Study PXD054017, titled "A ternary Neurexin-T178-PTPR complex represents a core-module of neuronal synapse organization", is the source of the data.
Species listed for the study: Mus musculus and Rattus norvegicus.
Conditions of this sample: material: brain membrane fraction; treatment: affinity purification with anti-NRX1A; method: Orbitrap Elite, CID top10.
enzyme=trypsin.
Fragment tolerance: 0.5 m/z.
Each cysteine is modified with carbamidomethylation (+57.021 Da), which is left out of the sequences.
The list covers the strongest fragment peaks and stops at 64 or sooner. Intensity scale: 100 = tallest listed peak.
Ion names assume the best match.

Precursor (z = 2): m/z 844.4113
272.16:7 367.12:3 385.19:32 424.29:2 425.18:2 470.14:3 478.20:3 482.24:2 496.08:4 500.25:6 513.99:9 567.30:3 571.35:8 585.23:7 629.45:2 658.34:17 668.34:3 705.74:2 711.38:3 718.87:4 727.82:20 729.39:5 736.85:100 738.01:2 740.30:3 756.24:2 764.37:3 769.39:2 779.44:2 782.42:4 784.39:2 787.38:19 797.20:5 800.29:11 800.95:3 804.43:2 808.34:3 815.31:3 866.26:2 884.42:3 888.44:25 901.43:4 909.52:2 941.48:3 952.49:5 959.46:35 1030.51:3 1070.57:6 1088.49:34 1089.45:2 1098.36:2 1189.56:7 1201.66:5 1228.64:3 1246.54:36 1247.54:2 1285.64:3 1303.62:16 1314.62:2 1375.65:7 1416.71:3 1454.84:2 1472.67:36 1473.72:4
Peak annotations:
736.85	y_14++
1472.67	y_14
1246.54	y_12
959.46	y_9
1088.49	y_10
385.19	y_3
888.44	y_8
727.82	y_14-H2O++
787.38	y_7
658.34	y_6
1303.62	b_13
800.29	b_8
571.35	y_5
1375.65	y_13
1189.56	y_11
272.16	y_2
1070.57	y_10-H2O
500.25	y_4
729.39	b_7
782.42	b_8-H2O
1473.72	y_14 M+1
901.43	b_9
1030.51	b_10
800.95	y_15++
1228.64	y_12-H2O
941.48	y_9-H2O
1416.71	b_14
1285.64	b_13-H2O
884.42	b_9-NH3
711.38	b_7-H2O
425.18	b_4-NH3
769.39	y_7-H2O
1247.54	y_12 M+1
424.29	b_4-H2O
Proposed sequence: SKPEGTEATESADLPR (0.99)
Matched intensity: 83%
Bond coverage: 14 of 15
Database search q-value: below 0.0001
Protein match: Voltage-dependent N-type calcium channel subunit alpha-1B (Cacna1b, O55017)
Position in protein: 834-849
Taxon: Mus musculus
Measured neutral mass: 1686.808 Da
Order not shown by the fragments: P15-R16